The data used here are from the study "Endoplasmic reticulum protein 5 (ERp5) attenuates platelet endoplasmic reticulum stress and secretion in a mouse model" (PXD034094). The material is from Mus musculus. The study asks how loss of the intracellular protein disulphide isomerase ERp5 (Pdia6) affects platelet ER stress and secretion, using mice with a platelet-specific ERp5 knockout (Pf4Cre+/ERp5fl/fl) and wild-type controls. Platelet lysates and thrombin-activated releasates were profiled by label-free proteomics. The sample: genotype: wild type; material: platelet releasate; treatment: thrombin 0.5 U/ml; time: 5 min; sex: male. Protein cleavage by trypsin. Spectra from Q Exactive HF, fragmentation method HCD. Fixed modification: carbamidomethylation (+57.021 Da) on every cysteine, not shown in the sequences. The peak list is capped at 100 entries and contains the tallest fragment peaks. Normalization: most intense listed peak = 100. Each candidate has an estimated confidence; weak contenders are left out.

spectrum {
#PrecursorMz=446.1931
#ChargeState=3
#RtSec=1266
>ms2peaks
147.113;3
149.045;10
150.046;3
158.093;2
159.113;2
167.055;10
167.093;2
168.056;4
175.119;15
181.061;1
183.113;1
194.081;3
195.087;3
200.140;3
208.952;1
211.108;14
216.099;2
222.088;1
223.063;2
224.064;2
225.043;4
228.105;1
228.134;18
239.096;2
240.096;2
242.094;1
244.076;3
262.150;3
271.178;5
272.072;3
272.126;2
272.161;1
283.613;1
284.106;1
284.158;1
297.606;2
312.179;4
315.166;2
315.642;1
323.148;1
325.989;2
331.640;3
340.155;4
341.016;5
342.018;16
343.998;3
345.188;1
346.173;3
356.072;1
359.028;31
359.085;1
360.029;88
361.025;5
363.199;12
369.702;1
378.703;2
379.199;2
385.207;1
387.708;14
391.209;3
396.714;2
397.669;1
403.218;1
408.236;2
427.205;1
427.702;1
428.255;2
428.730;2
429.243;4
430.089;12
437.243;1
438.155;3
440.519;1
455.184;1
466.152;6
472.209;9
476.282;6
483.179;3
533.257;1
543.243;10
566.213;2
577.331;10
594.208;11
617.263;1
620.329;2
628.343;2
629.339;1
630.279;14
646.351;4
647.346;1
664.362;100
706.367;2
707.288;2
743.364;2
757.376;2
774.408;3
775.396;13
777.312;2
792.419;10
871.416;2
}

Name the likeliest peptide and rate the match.
[-17.0265]-QCGHQISACHR
Est. probability: 99%

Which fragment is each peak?
175.119 y1, 630.279 y5, 594.208 b5, 543.243 y4, 472.209 y3, 466.152 b4, 312.179 y2, 438.155 a4, 272.072 b2, 244.076 a2, 158.093 y1-17, 777.312 b7-17, 707.288 b6, 871.416 y7, 743.364 y6, 297.606 b5(2+), 272.126 y4(2+), 566.213 a5, 455.184 y3-17, 440.519 precursor-17(3+), 427.702 y7-17(2+), 315.642 y5(2+), 397.669 b7(2+), 427.205 y7-18(2+), 533.257 y9(2+)
Likely also present: VQSTITSR/2 at m/z 446.25, with 228.134 b2, 262.150 y2, 315.166 b3, 363.199 y3, 476.282 y4, 577.331 y5, 664.362 y6, 792.419 y7